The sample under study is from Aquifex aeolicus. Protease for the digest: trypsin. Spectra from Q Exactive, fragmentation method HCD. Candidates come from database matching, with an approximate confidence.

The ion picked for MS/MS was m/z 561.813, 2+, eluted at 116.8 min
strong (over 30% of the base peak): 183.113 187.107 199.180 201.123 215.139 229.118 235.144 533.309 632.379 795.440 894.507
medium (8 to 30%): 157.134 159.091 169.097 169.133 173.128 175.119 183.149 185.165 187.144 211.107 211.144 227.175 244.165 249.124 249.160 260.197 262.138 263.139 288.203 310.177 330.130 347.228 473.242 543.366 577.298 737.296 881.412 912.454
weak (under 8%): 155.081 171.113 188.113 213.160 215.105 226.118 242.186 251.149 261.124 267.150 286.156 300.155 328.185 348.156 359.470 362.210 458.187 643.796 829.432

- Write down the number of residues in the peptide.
  9 amino acid residues.

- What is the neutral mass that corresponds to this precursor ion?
  Neutral mass = 2 × (m/z − 1.00728) = 1121.611 Da.

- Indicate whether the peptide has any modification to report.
  No modification to report.

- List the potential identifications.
  1) EVVYVWSLK (99%)

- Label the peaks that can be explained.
  y2 +LK (260.197) | y3 +S (347.228) | y4 +W (533.309) | y5 +V (632.379) | y6 +Y (795.440) | y7 +V (894.507) | b2 +EV (229.118) | b3 +V (328.185) | y2-18 (242.186) | b2-18 (211.107) | b3-18 (310.177) | b4-18 (473.242) | a2 (201.123) | internal VY-28 (235.144) | internal VY (263.139) | internal VW (286.156) | internal VVY (362.210) | W immonium (159.091)

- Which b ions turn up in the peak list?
  b2 and b3.

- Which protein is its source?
  PpiC domain-containing protein (aq_592, O66854), residues 220 to 228.

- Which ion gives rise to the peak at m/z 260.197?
  The ion at m/z 260.197 is y2, corresponding to the last 2 residues (LK), charge 1+.